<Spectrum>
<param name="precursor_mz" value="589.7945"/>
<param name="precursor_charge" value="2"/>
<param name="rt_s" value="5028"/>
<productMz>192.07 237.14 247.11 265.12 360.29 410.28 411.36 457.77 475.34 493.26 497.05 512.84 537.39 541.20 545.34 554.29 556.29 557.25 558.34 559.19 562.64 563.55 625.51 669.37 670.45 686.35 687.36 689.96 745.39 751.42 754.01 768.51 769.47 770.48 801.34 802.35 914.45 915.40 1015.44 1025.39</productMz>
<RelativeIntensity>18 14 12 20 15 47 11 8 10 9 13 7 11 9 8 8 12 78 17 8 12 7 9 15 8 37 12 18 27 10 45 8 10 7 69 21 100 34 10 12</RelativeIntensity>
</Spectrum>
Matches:
* YTLDEFGTAR[+6.0201] (confidence 99%)
Mods: a heavy SILAC label on R10 | Monoisotopic mass: 1177.5711 Da | Precursor mass error: +2.9 ppm | Matched intensity: 69% | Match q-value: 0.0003 | Residues the ladder does not order: G7-R10
Assigned peaks: y4 (410.28) | y5 (557.25) | y6 (686.35) | y7 (801.34) | y8 (914.45) | y8 2+ (457.77) | y9 (1015.44) | b2 (265.12) | b4 (493.26) | b6 (769.47) | y6-NH3 (669.37) | b2-H2O (247.11) | b3-H2O (360.29) | b4-H2O (475.34) | a2 (237.14) | y4 isotope (411.36) | y5 isotope (558.34) | y6-NH3 isotope (670.45) | y6 isotope (687.36) | y7 isotope (802.35) | y8 isotope (915.40)

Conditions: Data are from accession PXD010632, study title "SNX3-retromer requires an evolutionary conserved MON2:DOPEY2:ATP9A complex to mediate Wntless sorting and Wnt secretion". Species: Homo sapiens. Sample details: strain: RPE-1; material: cell lysate; extract: GFP nanotrap immunoprecipitation; silac channels: GFP (light), GFP-SNX3 (medium), GFP-SNX12 (heavy). The enzyme used for digestion was trypsin. MS instrument: LTQ Orbitrap Velos | fragmentation: CID. The fragment scans are low resolution (about ±0.5 m/z).